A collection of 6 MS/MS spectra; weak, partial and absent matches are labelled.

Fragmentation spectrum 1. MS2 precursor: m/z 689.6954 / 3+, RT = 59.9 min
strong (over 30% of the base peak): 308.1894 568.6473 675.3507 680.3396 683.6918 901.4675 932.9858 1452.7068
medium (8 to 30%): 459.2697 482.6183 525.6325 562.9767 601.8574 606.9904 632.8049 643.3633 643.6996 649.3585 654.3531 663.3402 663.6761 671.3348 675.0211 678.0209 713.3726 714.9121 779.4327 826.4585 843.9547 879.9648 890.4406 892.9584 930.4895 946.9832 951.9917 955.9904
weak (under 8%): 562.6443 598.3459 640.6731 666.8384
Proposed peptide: FTDEESRVFLLDRGNIR (90%)
Annotation:
459.2697  y4
308.1894  y5++
601.8574  y10++
568.6473  y14+++
606.9904  y15+++
640.6731  y16+++
1452.7068  b12
890.4406  b15++
946.9832  b16++
598.3459  y5-NH3
713.3726  y6-NH3
826.4585  y7-NH3
714.9121  y12-NH3++
779.4327  y13-NH3++
843.9547  y14-NH3++
901.4675  y15-NH3++
951.9917  y16-NH3++
683.6918  p-H2O+++

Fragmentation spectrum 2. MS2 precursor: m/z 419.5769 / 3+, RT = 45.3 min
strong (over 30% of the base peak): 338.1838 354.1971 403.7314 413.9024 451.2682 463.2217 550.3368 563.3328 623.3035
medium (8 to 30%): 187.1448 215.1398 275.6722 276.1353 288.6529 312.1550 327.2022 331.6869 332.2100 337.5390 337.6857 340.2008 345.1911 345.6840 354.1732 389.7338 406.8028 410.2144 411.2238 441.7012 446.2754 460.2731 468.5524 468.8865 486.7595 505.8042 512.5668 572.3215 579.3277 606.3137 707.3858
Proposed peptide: LSHQLQVLYR (85%)
Annotation:
451.2682  y3
550.3368  y4
275.6722  y4++
572.3215  y9++
338.1838  b3
579.3277  b5
707.3858  b6
354.1971  b6++
403.7314  b7++
460.2731  b8++
345.1911  b6-H2O++
345.6840  b6-NH3++
413.9024  p-NH3+++

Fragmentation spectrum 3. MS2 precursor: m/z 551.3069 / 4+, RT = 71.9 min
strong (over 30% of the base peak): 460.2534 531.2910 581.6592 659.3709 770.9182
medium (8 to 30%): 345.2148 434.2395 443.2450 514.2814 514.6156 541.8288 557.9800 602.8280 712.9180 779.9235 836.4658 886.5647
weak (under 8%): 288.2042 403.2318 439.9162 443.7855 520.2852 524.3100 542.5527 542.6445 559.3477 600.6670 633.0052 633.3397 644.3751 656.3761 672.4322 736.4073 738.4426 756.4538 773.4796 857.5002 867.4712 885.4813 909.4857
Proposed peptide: IAHRIQELENLPGSLAGDLR (90%)
Annotation:
288.2042  y2
403.2318  y3
460.2534  y4
531.2910  y5
644.3751  y6
885.4813  y9
443.2450  y9++
602.8280  b10++
659.3709  b11++
439.9162  b11+++
736.4073  b13++
779.9235  b14++
520.2852  b14+++
836.4658  b15++
557.9800  b15+++
581.6592  b16+++
600.6670  b17+++
867.4712  y9-H2O
434.2395  y9-H2O++
770.9182  b14-H2O++

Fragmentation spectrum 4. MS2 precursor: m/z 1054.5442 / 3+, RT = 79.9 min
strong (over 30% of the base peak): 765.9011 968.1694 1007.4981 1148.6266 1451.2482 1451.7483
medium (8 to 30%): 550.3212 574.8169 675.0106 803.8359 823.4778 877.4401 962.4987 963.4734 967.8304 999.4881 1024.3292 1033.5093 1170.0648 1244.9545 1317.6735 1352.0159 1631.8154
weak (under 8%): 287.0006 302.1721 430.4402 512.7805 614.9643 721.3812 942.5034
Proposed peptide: M[Oxidation]IPAVAANIHPTGSGPTPPGMPPMPGNILGPR (60%)
Annotation:
823.4778  y8
1148.6266  y11
574.8169  y11++
1317.6735  y27++
1451.2482  y30++
967.8304  y30+++
1631.8154  b17
1007.4981  b21++
1170.0648  b24++
968.1694  y30+++ iso1
1451.7483  y30++ iso1

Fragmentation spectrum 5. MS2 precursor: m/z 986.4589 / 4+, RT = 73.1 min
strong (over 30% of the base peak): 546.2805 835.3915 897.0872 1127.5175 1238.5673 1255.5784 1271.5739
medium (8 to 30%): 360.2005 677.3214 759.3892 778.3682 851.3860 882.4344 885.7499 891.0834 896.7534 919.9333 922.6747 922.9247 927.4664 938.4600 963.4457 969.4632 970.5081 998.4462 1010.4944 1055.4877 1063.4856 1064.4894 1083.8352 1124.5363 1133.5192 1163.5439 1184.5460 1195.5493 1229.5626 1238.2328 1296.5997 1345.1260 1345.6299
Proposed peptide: VSAPPGSSAQQNMPPQM[Oxidation]M[Oxidation]GGPIQASAEVAQQGTMWQGR (40%) or VSAPPGSSAQQNM[Oxidation]PPQMM[Oxidation]GGPIQASAEVAQQGTMWQGR (25%) or VSAPPGSSAQQNM[Oxidation]PPQM[Oxidation]MGGPIQASAEVAQQGTMWQGR (25%)
The doubt is over which residue is modified.
Annotation (best match):
360.2005  y3
546.2805  y4
677.3214  y5
778.3682  y6
835.3915  y7
963.4457  y8
882.4344  b10
1010.4944  b11
1124.5363  b12
1255.5784  b13

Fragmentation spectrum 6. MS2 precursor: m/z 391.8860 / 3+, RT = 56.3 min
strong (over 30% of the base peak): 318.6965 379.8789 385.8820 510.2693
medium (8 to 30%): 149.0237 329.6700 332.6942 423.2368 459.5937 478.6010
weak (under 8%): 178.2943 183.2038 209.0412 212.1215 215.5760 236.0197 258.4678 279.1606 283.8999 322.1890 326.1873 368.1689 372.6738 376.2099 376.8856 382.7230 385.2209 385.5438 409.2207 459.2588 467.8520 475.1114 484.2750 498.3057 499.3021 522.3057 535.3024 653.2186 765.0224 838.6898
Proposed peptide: HVVSVFKDSR (60%)
Annotation:
376.2099  y6++
423.2368  b4
212.1215  b4++
522.3057  b5
326.1873  b6-H2O++
385.8820  p-H2O+++

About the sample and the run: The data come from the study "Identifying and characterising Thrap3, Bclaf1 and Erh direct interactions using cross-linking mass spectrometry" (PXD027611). Sample source (organism): Mus musculus. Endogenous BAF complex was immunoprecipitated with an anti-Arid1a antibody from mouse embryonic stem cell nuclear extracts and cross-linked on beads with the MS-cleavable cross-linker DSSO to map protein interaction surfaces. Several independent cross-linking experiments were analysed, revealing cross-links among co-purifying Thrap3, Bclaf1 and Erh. Sample details: strain: mouse embryonic stem cells; material: nuclear extract; treatment: DSSO cross-linking; extract: anti-ARID1A immunoprecipitation, high-pH reversed-phase fractionated. The protease used was trypsin. Spectra from Orbitrap Fusion Lumos, fragmentation method CID.